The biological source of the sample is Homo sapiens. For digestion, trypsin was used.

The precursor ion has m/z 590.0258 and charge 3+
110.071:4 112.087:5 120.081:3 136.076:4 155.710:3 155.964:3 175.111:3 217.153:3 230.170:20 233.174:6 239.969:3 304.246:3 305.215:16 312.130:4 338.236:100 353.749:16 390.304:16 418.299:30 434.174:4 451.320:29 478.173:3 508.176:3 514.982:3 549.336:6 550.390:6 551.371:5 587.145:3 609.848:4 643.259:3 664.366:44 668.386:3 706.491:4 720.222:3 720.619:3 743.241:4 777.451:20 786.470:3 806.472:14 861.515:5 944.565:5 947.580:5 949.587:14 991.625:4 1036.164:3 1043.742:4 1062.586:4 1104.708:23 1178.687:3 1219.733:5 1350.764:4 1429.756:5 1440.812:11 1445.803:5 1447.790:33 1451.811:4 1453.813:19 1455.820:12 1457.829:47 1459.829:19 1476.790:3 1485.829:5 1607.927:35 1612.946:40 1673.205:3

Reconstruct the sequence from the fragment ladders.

Precursor m/z 590.0258 at 3+ works out to 1767.056 Da neutral mass.

From the C-terminus, the y series, with water plus one proton (19.018) as its origin:
y1 451.320: +432.302 = K(+304.21)
y2 550.390: +99.070 = V
y3 706.491: +156.101 = R
y(n) 991.625: +285.134 = tentatively E + R, or V + W, order unknown
y(n) 1104.708: +113.083 = L/I
y(n) 1219.733: +115.025 = D
y(n) 1350.764: +131.031 = M
From the final y ion to the whole peptide (MH+): 417.30 = L/I with the terminal +304.21

b ions read from the N-terminal end; the starting point is a proton (1.007):
b1 418.299: +417.292 = L/I with the terminal +304.21
b2 549.336: +131.037 = M
b3 664.366: +115.030 = D
b4 777.451: +113.085 = L/I
b(n) 1062.586: +285.135 = tentatively E + R, or V + W, order unknown
Gap from the last b ion to MH+ - H2O: 687.47 = an unread stretch

What the steps support is (tmtpro)-LMDL<285.135>RVK(tmtpro); they leave the rest open. Each L may be isoleucine.

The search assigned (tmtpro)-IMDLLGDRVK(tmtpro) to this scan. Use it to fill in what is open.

LGD accounts for the 285.135 gap (calc. 285.132).
The whole peptide comes to 1767.057 Da, against 1767.056 measured.

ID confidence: 99%
Fragment assignments: [(112.087, "imm(R-NH3)"), (305.215, "intact tag"), (353.749, "y3 2+"), (390.304, "a1"), (418.299, "b1"), (451.320, "y1"), (549.336, "b2"), (550.390, "y2"), (609.848, "b8 2+"), (664.366, "b3"), (706.491, "y3"), (777.451, "b4"), (861.515, "y5-NH3"), (991.625, "y6"), (1062.586, "b7"), (1104.708, "y7"), (1219.733, "y8"), (1350.764, "y9")]